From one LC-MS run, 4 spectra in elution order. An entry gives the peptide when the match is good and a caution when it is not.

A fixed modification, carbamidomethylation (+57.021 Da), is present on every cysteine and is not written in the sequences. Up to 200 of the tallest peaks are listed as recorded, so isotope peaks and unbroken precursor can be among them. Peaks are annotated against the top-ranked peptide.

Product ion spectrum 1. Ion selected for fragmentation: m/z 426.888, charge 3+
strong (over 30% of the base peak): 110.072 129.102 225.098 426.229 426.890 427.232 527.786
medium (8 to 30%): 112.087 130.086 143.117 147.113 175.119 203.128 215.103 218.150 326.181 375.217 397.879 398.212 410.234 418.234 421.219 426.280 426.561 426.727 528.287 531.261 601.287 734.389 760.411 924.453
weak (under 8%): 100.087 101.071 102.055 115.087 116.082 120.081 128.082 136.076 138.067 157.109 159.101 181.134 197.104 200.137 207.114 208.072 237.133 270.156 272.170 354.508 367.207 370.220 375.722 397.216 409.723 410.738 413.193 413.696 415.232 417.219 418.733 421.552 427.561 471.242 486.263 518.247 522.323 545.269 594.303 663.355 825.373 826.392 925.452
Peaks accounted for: y1 +K = 147.113 | y2 +A = 218.150 | y8^2 = 471.242 | y9^2 +I = 527.786 | y10^3 +H = 397.879 | b2 +SH = 225.098 | b7^2 = 413.193 | b8 +V = 924.453 | b9^2 +H = 531.261 | y1-H2O = 129.102 | y1-NH3 = 130.086 | y2-H2O = 200.137 | a2 = 197.104 | p-NH3^3 = 421.219 | p^3 = 426.890 | internal DV = 215.103 | internal VH = 237.133 | internal IRTD = 486.263 | immonium H = 110.072 | immonium R-NH3 = 112.087 | y10^3 iso1 = 398.212 | b7^2 iso1 = 413.696 | p-NH3^3 iso1 = 421.552 | y9^2 iso1 = 528.287 | b8 iso1 = 925.452
Peptide matches:
- SHIRTDDVHAK: 80%

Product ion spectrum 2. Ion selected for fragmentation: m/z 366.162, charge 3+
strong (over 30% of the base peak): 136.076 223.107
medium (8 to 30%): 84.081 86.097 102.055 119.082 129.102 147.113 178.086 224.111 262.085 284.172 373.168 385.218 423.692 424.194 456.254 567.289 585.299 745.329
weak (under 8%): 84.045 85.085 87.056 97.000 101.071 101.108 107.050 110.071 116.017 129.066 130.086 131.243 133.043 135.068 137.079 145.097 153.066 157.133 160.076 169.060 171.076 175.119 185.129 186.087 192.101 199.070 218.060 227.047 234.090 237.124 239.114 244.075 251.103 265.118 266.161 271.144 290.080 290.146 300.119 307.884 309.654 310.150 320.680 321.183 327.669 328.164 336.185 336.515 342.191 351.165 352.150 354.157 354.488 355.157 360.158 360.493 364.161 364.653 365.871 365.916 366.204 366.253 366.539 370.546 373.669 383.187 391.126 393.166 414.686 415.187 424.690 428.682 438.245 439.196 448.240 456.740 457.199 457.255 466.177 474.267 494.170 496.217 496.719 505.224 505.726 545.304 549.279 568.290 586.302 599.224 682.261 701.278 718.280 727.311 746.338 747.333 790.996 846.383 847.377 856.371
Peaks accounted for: y1 +R = 175.119 | y4 +IHC = 585.299 | y5 +C = 745.329 | y5^2 = 373.168 | b2 +TY = 265.118 | b3 +S = 352.150 | y4-H2O = 567.289 | b4-H2O = 494.170 | a2 = 237.124 | p-H2O^3 = 360.158 | immonium L/I = 86.097 | immonium H = 110.071 | immonium C(cam) = 133.043 | immonium Y = 136.076 | immonium Y iso1 = 137.079 | p-H2O^3 iso1 = 360.493 | y5^2 iso1 = 373.669 | y4-H2O iso1 = 568.290 | y4 iso1 = 586.302 | y5 iso1 = 746.338
Peptide matches:
- TYSCIHCR: 30%

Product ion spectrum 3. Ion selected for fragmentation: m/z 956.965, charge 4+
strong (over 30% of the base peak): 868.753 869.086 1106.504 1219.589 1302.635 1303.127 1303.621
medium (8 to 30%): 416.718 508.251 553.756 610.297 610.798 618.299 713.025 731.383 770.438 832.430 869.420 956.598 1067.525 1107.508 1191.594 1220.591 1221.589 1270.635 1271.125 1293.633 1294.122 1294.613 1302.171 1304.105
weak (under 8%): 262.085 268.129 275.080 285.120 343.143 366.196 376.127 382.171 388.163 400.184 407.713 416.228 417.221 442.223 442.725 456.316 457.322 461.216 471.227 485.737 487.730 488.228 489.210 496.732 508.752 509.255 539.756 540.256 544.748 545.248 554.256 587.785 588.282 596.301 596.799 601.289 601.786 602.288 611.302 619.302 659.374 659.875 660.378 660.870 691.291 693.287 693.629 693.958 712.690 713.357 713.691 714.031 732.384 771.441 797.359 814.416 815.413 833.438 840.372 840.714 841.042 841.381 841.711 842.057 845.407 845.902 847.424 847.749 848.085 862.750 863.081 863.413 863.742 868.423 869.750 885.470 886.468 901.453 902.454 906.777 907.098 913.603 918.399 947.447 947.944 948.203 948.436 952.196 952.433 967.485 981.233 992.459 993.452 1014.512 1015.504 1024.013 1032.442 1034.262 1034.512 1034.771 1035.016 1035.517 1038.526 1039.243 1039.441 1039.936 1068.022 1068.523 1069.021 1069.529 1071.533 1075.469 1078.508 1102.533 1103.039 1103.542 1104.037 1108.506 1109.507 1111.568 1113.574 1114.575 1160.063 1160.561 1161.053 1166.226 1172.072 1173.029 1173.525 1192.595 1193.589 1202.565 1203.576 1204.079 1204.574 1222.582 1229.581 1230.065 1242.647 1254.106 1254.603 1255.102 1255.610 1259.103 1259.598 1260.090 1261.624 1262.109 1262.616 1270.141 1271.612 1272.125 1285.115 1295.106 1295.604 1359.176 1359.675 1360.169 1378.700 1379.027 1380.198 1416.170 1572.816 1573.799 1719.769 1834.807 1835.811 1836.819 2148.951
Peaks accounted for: none
Peptide matches: unidentified
Seems to contain ions of: RNAEFLTCNIPTSNASNNM[Oxidation]VTTEKVENGQEPVIK (4+), giving y4 = 456.316 | b4 = 471.227 | b5 = 618.299 | b6 = 731.383 | y7 = 770.438 | b7 = 832.430 | b8 = 992.459 | b9 = 1106.504 | b10 = 1219.589

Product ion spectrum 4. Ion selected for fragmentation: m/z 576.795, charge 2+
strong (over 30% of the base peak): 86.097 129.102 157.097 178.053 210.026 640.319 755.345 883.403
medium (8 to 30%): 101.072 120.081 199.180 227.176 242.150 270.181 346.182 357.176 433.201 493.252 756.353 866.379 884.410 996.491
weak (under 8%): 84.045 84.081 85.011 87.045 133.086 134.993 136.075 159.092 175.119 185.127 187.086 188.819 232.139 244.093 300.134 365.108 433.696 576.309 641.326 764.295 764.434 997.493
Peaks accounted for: none
Peptide matches: not identified

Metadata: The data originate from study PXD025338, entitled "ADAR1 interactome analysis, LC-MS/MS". Source organism: Homo sapiens. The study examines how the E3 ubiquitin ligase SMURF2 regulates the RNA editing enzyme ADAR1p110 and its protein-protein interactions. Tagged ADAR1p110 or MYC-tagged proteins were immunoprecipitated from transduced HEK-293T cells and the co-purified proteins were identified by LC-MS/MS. The sample: strain: HEK-293T; material: cells. Protease: trypsin. Acquired on Q Exactive with HCD.